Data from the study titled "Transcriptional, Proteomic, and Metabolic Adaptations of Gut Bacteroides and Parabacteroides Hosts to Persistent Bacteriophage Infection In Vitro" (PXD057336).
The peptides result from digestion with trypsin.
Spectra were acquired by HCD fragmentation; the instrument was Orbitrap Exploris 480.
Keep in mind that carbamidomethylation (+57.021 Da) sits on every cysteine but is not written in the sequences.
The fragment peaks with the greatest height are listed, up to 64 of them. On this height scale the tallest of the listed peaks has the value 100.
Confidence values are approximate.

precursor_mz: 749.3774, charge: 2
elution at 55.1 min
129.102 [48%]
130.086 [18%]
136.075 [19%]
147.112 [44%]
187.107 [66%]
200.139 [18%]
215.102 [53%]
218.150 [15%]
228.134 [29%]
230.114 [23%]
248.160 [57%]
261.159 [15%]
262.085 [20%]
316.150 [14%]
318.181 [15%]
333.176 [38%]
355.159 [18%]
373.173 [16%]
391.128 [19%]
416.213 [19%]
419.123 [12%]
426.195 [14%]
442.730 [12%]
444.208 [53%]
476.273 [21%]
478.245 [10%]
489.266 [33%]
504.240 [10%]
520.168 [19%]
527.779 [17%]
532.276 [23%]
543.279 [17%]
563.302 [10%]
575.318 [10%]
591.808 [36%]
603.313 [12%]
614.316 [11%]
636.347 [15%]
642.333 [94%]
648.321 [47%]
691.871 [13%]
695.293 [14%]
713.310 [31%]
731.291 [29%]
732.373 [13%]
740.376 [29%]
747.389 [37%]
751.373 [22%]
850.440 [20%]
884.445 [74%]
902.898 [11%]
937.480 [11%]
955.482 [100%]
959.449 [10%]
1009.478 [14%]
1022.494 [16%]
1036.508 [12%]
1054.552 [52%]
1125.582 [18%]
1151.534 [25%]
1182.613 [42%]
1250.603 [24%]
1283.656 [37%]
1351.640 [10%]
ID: DVTGAVAHVGDEVTK
Assignment confidence: 0.99
Mods: none
Chemical formula: C63H104N18O24
Calculated mass: 1496.7471 Da
Share of listed intensity explained: 75%
Cleavages seen: 13 of 14
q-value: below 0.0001
Measured neutral mass: 1496.740 Da
Residues whose order the peaks leave open: G10-D11
Fragment annotation:
129.102 [48%] = y1-H2O
130.086 [18%] = y1-NH3
136.075 [19%] = unknown
147.112 [44%] = y1
187.107 [66%] = a2
200.139 [18%] = unknown
215.102 [53%] = b2
218.150 [15%] = unknown
228.134 [29%] = int(GAV)
230.114 [23%] = int(TGA)
248.160 [57%] = y2
261.159 [15%] = unknown
262.085 [20%] = unknown
316.150 [14%] = b3
318.181 [15%] = unknown
333.176 [38%] = unknown
355.159 [18%] = b4-H2O
373.173 [16%] = b4
391.128 [19%] = unknown
416.213 [19%] = a5
419.123 [12%] = unknown
426.195 [14%] = b5-H2O
442.730 [12%] = y8^2+
444.208 [53%] = b5
476.273 [21%] = y4
478.245 [10%] = y9^2+
489.266 [33%] = unknown
504.240 [10%] = unknown
520.168 [19%] = unknown
527.779 [17%] = y10^2+
532.276 [23%] = unknown
543.279 [17%] = b6
563.302 [10%] = y11^2+
575.318 [10%] = unknown
591.808 [36%] = y12^2+
603.313 [12%] = unknown
614.316 [11%] = b7
636.347 [15%] = unknown
642.333 [94%] = y13^2+
648.321 [47%] = y6
691.871 [13%] = y14^2+
695.293 [14%] = unknown
713.310 [31%] = unknown
731.291 [29%] = unknown
732.373 [13%] = unknown
740.376 [29%] = parent-H2O^2+
747.389 [37%] = y7
751.373 [22%] = b8
850.440 [20%] = b9
884.445 [74%] = y8
902.898 [11%] = unknown
937.480 [11%] = y9-H2O
955.482 [100%] = y9
959.449 [10%] = unknown
1009.478 [14%] = unknown
1022.494 [16%] = b11
1036.508 [12%] = unknown
1054.552 [52%] = y10
1125.582 [18%] = y11
1151.534 [25%] = b12
1182.613 [42%] = y12
1250.603 [24%] = b13
1283.656 [37%] = y13
1351.640 [10%] = b14